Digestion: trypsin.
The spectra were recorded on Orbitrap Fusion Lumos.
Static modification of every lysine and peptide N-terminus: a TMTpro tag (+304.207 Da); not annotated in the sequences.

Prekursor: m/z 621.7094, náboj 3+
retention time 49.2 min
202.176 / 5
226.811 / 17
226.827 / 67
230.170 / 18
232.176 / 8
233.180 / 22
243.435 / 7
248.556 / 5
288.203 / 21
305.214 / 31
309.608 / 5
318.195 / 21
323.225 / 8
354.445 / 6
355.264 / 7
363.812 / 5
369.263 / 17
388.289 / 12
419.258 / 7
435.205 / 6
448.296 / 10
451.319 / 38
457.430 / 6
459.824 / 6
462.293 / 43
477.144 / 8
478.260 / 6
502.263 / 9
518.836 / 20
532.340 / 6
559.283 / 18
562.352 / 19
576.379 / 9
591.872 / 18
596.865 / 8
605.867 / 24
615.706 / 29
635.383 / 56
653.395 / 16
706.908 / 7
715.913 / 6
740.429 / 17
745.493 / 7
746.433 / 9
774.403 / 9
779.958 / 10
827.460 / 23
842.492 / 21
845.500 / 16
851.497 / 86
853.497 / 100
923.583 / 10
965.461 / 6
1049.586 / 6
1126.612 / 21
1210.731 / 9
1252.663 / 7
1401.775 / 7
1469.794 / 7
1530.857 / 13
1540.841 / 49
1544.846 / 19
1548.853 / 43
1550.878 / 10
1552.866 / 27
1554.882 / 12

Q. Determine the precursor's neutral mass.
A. It comes to 1862.106 Da, via (m/z − 1.00728) × 3.

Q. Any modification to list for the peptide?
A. Yes, the following: oxidation on W7.

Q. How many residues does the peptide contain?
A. A total of 8 residues.

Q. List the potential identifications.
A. KGEISSW[Oxidation]K [strong]

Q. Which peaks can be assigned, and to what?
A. 305.214 is cleaved tag, 369.263 is b1^2, 451.319 is y1, 462.293 is b3^2, 518.836 is b4^2, 562.352 is b5^2, 596.865 is b6-18^2, 605.867 is b6^2, 615.706 is precursor-18^3, 635.383 is y2-18, 653.395 is y2, 706.908 is b7^2, 740.429 is y3, 827.460 is y4, 923.583 is b3, 1126.612 is y7, 1210.731 is b6

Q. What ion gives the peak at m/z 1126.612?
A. That peak, m/z 1126.612, is y7: the last 7 residues (GEISSWK), charge 1+.

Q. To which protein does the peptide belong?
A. 2-methylcitrate dehydratase (Bd2500, Q6MKA6), residues 210 to 217.

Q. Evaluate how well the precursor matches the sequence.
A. Taking 621.7101 as the calculated m/z, the error equals -1.1 ppm.